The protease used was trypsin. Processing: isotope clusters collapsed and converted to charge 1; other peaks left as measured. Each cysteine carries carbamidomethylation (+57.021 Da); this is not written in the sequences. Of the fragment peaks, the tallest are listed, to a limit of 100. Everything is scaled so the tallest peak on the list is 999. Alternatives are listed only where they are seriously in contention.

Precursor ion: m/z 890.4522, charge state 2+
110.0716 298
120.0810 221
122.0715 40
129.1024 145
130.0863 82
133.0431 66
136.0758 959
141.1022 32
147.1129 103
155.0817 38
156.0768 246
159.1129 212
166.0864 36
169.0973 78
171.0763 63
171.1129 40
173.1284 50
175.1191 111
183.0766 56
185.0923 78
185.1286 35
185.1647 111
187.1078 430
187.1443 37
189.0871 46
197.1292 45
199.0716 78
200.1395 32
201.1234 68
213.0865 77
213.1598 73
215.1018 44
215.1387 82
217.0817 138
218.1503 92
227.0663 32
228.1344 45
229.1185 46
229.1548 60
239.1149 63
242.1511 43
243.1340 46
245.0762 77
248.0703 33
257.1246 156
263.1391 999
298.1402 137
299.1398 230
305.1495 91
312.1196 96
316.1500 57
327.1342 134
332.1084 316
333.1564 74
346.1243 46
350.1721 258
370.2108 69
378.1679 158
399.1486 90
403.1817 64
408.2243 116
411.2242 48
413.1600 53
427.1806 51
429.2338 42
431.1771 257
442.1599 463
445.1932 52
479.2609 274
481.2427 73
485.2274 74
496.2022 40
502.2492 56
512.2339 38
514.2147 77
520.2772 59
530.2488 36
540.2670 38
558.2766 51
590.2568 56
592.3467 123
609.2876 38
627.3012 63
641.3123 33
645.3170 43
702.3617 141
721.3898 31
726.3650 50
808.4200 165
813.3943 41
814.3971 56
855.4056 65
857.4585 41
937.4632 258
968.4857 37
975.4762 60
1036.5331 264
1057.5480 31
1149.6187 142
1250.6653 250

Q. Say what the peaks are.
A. b2 187.1078, int. SED 332.1084, y4 479.2609, y9 1036.5331, y8 937.4632, b4 431.1771, y11 1250.6653, a2 159.1129, y7 808.4200, y1-H2O 129.1024, y10 1149.6187, b3-H2O 298.1402, y5 592.3467, y3 408.2243, y1 147.1129, y2 218.1503, y1-NH3 130.0863, b2-H2O 169.0973, int. AW(+3.99)A 333.1564, y2-NH3 201.1234, a4 403.1817, b3 316.1500, a5 502.2492, int. EDVT 445.1932, b7-H2O 726.3650, int. ESE 346.1243, int. DVTL 429.2338, b5-H2O 512.2339, b5 530.2488, y2-H2O 200.1395, y6 721.3898

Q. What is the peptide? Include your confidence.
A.
1. VSEDVTLVESEIAW(+3.99)AK (very likely, 90%)

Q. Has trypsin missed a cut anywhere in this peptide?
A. No.